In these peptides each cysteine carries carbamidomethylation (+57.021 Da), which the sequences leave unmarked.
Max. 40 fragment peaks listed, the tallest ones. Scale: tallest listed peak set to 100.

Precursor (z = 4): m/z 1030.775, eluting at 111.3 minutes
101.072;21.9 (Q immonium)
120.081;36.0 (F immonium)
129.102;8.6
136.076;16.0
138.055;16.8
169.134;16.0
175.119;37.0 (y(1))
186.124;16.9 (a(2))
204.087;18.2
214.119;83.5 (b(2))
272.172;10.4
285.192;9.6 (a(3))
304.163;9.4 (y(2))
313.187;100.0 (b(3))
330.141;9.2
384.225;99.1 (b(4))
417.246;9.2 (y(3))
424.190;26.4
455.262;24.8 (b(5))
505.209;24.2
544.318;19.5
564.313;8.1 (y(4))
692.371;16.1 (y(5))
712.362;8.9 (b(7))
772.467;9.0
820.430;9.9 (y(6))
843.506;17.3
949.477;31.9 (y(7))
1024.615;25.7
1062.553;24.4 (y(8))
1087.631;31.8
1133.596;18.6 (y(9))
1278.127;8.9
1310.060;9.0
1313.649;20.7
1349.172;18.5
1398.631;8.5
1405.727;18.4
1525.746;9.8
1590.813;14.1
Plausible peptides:
* (carb)-GIVAAQETQIQELAAANQESSHVQQQALALEQQFLER (90%)
Molecular formula: C175H283N53O62; Cleavages seen: 14 of 36; From protein: Golgin subfamily A member 1 (GOLGA1, Q92805); Residues: 375-411; Order taken from the database: G1-I2, Q6-E7, T8-L28

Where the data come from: The biological source of the sample is Homo sapiens. Conditions of this sample: method: Q Exactive. The proteins were cleaved with trypsin. The fragments were produced by HCD.